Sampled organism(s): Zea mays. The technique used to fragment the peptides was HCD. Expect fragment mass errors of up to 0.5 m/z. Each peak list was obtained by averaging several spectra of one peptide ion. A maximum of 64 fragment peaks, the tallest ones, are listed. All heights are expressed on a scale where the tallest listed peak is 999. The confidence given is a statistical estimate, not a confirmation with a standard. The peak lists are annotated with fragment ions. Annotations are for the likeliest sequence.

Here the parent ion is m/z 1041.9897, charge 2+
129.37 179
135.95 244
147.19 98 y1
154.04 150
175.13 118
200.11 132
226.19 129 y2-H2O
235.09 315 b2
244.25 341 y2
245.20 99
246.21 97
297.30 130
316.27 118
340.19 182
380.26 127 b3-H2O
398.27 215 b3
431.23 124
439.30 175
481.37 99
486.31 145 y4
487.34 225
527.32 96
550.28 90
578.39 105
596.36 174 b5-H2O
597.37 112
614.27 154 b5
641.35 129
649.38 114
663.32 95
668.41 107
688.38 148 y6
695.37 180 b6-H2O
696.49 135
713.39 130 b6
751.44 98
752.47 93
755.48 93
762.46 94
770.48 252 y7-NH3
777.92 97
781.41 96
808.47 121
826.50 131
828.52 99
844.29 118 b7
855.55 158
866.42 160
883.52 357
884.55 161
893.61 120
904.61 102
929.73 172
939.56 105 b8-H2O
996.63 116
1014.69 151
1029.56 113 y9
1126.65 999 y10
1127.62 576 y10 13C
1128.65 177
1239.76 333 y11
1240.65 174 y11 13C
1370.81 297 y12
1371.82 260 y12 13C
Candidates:
1. SM(+15.99)YTDVMLPNQVSDEIPK	0.99
Molecular formula: C89H143N21O32S2; Theoretical neutral mass: 2081.9649 Da; Bond coverage: 11 of 17